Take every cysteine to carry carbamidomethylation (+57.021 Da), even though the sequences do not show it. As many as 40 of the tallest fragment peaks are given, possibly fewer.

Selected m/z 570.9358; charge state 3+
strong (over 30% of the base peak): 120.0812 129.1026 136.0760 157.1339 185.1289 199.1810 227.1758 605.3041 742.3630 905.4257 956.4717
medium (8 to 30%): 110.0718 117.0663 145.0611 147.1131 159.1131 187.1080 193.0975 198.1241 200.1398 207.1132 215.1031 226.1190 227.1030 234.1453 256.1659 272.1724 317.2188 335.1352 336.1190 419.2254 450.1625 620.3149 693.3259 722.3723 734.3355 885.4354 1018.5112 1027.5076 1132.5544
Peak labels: 147.1131 is y_1 +K, 234.1453 is y_2 +S, 419.2254 is y_4 +GQ, 605.3041 is y_5 +W, 742.3630 is y_6 +H, 905.4257 is y_7 +Y, 1018.5112 is y_8 +I, 1132.5544 is y_9 +N, 734.3355 is y_12^2 +DGY, 145.0611 is b_2 +GS, 129.1026 is y_1-H2O, 226.1190 is b_3-H2O, 117.0663 is a_2, 159.1131 is internal-SV-CO, 187.1080 is internal-SV, 215.1031 is internal-VD, 335.1352 is internal-GYN, 336.1190 is internal-DGY, 450.1625 is internal-DGYN, 110.0718 is imm H, 136.0760 is imm Y
Match: GSVDGYNIYHWGQSK
Certainty: 0.99
Also possible: none found
PTMs: none
Calculated mass: 1709.7798 Da
Precursor mass error: +3.4 ppm
Bonds covered: 10 of 14
Neutral mass: 1709.786 Da

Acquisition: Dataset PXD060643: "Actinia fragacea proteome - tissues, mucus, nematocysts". Sample organism: Actinia fragacea. Conditions of this sample: extract: SDT buffer protein extract, trypsin digest. The enzyme used for digestion was trypsin. Mass spectrometer: Q Exactive HF. Fragmentation method: HCD.